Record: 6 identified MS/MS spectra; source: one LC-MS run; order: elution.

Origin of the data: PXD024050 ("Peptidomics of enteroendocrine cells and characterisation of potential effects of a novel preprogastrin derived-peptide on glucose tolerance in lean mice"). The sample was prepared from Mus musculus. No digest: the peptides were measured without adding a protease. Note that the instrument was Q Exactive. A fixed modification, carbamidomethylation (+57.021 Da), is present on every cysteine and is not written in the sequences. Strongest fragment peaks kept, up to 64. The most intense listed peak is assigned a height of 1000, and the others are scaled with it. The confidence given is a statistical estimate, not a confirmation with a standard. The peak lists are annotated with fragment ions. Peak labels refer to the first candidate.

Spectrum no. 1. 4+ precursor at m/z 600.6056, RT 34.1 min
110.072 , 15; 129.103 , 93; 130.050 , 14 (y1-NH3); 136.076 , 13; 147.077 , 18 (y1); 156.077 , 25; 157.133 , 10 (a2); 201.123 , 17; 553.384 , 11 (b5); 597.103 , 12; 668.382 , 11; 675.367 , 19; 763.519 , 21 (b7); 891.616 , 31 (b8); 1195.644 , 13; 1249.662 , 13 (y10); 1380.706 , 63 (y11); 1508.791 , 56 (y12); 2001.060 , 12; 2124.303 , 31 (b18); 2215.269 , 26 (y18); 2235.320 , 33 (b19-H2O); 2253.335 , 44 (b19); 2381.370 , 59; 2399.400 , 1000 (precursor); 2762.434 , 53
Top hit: ALIRVPLKKMKSIRETMKEQ
P(correct): 0.90
Other possibilities: none
Elemental formula: C105H191N31O28S2
Source protein: Gastricsin (Pgc, Q9D7R7)
Position in protein: 17-36
Residues the ladder does not order: A1-L2, I3-V5, P6-L7, K11-K18

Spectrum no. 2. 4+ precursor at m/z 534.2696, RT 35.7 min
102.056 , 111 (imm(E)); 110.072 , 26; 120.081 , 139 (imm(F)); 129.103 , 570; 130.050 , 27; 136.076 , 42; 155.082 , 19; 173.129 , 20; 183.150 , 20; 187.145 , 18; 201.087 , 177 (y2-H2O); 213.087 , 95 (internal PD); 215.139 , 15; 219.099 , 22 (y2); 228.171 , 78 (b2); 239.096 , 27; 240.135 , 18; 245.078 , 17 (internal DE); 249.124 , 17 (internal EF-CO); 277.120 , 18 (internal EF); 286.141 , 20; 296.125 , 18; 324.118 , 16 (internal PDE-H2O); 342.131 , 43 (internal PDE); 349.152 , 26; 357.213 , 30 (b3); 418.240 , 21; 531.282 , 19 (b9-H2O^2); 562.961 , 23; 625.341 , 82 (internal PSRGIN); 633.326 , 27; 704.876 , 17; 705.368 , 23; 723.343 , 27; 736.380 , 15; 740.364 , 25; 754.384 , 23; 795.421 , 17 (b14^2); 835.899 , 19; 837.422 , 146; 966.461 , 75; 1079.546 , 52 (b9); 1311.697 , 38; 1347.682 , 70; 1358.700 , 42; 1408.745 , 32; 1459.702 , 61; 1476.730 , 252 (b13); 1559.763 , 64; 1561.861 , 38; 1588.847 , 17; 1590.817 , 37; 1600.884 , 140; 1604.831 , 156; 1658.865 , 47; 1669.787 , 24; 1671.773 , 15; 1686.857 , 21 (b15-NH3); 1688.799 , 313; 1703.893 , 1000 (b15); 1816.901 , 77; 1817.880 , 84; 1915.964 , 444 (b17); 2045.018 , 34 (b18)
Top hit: VKEFFNGKEPSRGINPDEA
P(correct): 0.90
Other possibilities: none
Elemental formula: C94H144N26O31
Source protein: Endoplasmic reticulum chaperone BiP (Hspa5, P20029)
Position in protein: 376-394
Residues the ladder does not order: V1-K2, F4-E9, P10-G13, P16-D17

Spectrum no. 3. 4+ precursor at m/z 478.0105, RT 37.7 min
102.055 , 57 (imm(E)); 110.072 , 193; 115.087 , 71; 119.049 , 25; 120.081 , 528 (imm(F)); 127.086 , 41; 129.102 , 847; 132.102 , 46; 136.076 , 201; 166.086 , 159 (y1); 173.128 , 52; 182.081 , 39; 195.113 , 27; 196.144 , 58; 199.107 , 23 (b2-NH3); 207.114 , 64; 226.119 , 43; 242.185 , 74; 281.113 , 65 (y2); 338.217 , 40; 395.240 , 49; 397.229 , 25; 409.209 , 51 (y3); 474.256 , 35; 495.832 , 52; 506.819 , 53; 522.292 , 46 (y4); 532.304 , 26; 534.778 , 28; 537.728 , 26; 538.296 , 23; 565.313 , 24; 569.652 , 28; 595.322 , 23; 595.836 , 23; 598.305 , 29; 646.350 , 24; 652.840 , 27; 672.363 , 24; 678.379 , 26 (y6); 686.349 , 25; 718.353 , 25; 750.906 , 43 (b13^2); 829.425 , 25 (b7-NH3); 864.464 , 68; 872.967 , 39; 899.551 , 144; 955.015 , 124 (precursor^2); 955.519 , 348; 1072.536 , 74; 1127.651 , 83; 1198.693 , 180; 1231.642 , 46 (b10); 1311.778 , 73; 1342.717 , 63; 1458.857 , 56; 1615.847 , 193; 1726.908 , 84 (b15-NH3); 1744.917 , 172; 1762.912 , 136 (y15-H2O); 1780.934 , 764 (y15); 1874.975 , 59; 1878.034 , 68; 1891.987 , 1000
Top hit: KSIRETMKEQGVLKDF
P(correct): 0.90
Other possibilities: none
Elemental formula: C83H141N23O26S
Source protein: Gastricsin (Pgc, Q9D7R7)
Position in protein: 27-42
Residues the ladder does not order: S2-Q10, G11-V12

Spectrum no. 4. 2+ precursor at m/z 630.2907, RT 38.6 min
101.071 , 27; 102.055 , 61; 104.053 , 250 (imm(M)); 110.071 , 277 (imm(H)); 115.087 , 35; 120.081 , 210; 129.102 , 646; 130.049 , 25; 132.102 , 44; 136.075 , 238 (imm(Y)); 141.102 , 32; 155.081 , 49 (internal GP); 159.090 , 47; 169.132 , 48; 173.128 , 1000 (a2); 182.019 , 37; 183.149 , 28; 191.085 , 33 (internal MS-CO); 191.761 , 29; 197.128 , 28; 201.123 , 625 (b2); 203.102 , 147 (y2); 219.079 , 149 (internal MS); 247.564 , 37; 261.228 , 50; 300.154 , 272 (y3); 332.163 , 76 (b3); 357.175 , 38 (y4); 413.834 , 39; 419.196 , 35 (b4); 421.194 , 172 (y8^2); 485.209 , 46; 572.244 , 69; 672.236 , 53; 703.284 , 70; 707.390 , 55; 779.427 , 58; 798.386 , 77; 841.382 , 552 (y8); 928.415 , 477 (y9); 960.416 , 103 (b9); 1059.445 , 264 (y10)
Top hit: SLMSPSHYGPPS
P(correct): 0.99
Other possibilities: none
Elemental formula: C55H82N14O18S
Source protein: Clusterin (Clu, Q06890)
Position in protein: 227-238
Residues the ladder does not order: S1-L2, P5-Y8, P11-S12

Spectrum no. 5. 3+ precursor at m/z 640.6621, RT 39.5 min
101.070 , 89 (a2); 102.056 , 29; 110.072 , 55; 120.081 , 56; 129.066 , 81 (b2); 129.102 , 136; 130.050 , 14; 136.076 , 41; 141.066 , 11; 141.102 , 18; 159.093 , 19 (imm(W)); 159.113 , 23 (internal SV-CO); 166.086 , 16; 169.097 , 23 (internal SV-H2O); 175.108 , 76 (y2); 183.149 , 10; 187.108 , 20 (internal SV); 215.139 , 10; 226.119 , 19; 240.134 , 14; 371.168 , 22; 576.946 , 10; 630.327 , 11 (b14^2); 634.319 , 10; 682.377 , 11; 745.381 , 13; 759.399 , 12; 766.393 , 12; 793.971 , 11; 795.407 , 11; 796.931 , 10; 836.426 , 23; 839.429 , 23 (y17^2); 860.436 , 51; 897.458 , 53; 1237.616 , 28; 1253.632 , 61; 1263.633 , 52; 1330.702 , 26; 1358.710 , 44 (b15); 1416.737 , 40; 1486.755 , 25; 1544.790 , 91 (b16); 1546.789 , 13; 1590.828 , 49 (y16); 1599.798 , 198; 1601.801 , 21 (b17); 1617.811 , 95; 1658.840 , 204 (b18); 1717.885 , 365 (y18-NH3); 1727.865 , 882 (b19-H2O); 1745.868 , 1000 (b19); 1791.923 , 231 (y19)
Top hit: GAGGSGSRISVSRSVWGGSVG
P(correct): 0.90
Other possibilities: none
Elemental formula: C79H130N28O28
Source protein: Keratin, type I cytoskeletal 18 (Krt18, P05784)
Position in protein: 39-59
Residues the ladder does not order: G1-A2, G6-S14, V20-G21

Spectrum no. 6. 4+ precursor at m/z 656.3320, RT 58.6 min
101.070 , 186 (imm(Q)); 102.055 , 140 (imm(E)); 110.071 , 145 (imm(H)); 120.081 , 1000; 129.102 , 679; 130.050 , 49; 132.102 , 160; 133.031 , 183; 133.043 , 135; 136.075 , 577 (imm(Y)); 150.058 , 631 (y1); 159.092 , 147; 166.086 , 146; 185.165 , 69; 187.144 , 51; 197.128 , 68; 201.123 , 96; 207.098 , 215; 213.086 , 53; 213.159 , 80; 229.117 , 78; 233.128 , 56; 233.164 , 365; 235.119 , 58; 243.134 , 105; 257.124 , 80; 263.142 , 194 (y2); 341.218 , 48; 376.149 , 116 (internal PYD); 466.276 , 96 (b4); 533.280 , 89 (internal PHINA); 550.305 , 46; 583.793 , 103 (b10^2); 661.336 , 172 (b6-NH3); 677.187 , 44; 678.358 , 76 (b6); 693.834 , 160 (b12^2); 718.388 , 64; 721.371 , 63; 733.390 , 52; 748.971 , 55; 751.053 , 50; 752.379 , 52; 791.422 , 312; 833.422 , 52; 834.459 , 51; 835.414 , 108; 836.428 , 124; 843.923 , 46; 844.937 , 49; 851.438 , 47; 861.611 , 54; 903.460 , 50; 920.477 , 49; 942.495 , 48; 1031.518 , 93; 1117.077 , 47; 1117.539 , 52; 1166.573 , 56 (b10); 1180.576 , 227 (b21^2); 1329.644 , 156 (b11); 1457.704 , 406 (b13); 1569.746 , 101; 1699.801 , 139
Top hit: KHSLPDLPYDYGALEPHINAQIM
P(correct): 0.90
Other possibilities: none
Elemental formula: C119H180N30O35S
Source protein: Superoxide dismutase [Mn], mitochondrial (Sod2, P09671)
Position in protein: 25-47
Residues the ladder does not order: K1-L4, P5-D6, L7-D10, L14-Q21